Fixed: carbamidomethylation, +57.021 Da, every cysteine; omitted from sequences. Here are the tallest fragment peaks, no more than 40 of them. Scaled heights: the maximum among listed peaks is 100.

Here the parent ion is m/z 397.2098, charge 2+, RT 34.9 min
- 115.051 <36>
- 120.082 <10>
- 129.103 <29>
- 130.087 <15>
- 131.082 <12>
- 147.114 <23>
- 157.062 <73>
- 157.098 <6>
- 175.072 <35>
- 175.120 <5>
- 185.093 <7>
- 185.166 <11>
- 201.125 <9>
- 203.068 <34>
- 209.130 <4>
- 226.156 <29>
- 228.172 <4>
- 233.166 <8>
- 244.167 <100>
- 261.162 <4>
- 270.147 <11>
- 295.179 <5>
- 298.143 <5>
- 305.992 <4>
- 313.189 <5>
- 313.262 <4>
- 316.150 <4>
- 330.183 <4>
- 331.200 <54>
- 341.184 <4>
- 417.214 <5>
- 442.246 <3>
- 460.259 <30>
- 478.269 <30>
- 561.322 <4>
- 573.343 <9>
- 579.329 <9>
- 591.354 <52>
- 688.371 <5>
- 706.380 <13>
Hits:
- SDLFSPK	very strong
Elemental formula: C36H56N8O12
Share of listed intensity explained: 71%
Protein match: Vacuolar protein sorting-associated protein 45 (VPS45, Q9NRW7)
Location: 437-443
Protein's organism: Homo sapiens
Measured neutral mass: 792.405 Da
Marked peaks: 147.114 y1; 244.167 y2; 331.200 y3; 478.269 y4; 591.354 y5; 706.380 y6; 203.068 b2; 316.150 b3; 129.103 y1-H2O; 130.087 y1-NH3; 226.156 y2-H2O; 313.189 y3-H2O; 460.259 y4-H2O; 573.343 y5-H2O; 688.371 y6-H2O; 298.143 b3-H2O; 175.072 a2; 157.098 SP-CO internal; 185.093 SP internal; 233.166 LF-CO internal; 261.162 LF internal; 120.082 Imm-F

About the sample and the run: organism=Homo sapiens. For these spectra the fragmentation method was HCD.